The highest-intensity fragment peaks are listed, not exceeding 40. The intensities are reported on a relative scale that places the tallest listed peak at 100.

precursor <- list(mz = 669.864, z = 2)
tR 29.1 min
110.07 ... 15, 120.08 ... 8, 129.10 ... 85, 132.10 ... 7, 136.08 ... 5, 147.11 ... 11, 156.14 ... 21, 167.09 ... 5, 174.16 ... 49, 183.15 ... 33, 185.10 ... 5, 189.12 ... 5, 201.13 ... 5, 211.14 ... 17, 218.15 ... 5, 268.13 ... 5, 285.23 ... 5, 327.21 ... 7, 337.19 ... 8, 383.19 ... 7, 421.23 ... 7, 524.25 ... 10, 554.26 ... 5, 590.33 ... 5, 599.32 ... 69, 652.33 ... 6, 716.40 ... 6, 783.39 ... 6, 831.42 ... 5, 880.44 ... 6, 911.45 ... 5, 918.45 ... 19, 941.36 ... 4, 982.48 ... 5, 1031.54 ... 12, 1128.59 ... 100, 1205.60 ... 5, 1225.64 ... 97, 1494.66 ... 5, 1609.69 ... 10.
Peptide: LPPLSDQLEQAK
Confidence in the match: near certain
Modifications: none
Chemical formula: C59H99N15O20
Calculated mass: 1337.7191 Da
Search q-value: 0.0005
Observed mass: 1337.713 Da
Stretches of unproven order: Q7-Q10, A11-K12
Assigned peaks:
110.07 ... 15 = none, 120.08 ... 8 = none, 129.10 ... 85 = y1-18, 132.10 ... 7 = none, 136.08 ... 5 = none, 147.11 ... 11 = none, 156.14 ... 21 = none, 167.09 ... 5 = none, 174.16 ... 49 = none, 183.15 ... 33 = a2, 185.10 ... 5 = none, 189.12 ... 5 = none, 201.13 ... 5 = none, 211.14 ... 17 = b2, 218.15 ... 5 = y2, 268.13 ... 5 = none, 285.23 ... 5 = none, 327.21 ... 7 = none, 337.19 ... 8 = none, 383.19 ... 7 = none, 421.23 ... 7 = none, 524.25 ... 10 = none, 554.26 ... 5 = none, 590.33 ... 5 = none, 599.32 ... 69 = none, 652.33 ... 6 = none, 716.40 ... 6 = y6, 783.39 ... 6 = none, 831.42 ... 5 = y7, 880.44 ... 6 = none, 911.45 ... 5 = none, 918.45 ... 19 = y8, 941.36 ... 4 = none, 982.48 ... 5 = none, 1031.54 ... 12 = y9, 1128.59 ... 100 = y10, 1205.60 ... 5 = none, 1225.64 ... 97 = y11, 1494.66 ... 5 = none, 1609.69 ... 10 = none.

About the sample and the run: Proteolytic enzyme: trypsin.